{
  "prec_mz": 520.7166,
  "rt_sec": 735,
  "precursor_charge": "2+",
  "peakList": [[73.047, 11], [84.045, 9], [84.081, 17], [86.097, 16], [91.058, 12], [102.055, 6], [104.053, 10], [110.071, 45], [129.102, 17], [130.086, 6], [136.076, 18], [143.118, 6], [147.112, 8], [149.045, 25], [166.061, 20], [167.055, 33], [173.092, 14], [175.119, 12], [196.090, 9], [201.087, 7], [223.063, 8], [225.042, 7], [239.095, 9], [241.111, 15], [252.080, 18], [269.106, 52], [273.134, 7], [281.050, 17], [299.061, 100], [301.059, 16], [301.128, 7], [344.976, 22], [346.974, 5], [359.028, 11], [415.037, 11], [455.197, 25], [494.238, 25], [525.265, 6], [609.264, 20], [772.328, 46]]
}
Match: MHYDTSMR (confidence 99%)
Chemical formula: C42H65N13O14S2 | Mass error: -2.8 ppm | Bond coverage: 5 of 7 | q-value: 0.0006 | Source protein: Larval serum protein 2 (Lsp2, Q24388) | Residues: 398-405 | Stretches of unproven order: T5-M7
Assignments: 104.053 is imm M, 110.071 is imm H, 136.076 is imm Y, 175.119 is y1, 241.111 is a2, 269.106 is b2, 455.197 is y7^2+, 494.238 is y4, 609.264 is y5, 772.328 is y6

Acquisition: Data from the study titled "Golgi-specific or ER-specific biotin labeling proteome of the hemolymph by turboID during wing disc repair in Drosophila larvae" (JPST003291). organism=Drosophila melanogaster. The sample: material: larval hemolymph; genotype: fat body Mgat2-V5-TurboID (Golgi-targeted); treatment: wing disc ablation. Proteins were subjected to digestion with trypsin. Which instrument and fragmentation? Q Exactive and HCD.